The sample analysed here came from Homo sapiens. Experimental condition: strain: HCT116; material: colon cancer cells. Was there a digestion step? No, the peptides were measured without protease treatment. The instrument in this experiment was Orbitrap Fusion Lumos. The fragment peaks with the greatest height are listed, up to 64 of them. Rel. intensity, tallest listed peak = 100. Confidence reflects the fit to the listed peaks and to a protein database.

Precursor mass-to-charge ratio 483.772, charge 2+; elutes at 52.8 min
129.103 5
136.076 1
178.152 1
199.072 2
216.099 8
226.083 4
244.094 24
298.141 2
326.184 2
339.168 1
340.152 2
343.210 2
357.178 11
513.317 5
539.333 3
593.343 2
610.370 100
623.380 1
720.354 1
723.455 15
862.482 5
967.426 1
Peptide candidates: {"NELPGLPRA": 0.99}
Modified residues: none
Chemical formula: C42H71N13O13
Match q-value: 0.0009
From protein: DNA-directed RNA polymerase II subunit RPB1 (POLR2A, P24928)
Taxon: Homo sapiens
Observed mass: 965.529 Da
Stretches of unproven order: N1-E2, G5-L6, P7-A9
Interpreted peaks:
129.103 5 n/a
136.076 1 n/a
178.152 1 n/a
199.072 2 n/a
216.099 8 a2
226.083 4 b2-H2O
244.094 24 b2
298.141 2 n/a
326.184 2 y3-NH3
339.168 1 b3-H2O
340.152 2 b3-NH3
343.210 2 y3
357.178 11 b3
513.317 5 y5
539.333 3 n/a
593.343 2 y6-NH3
610.370 100 y6
623.380 1 n/a
720.354 1 n/a
723.455 15 y7
862.482 5 n/a
967.426 1 n/a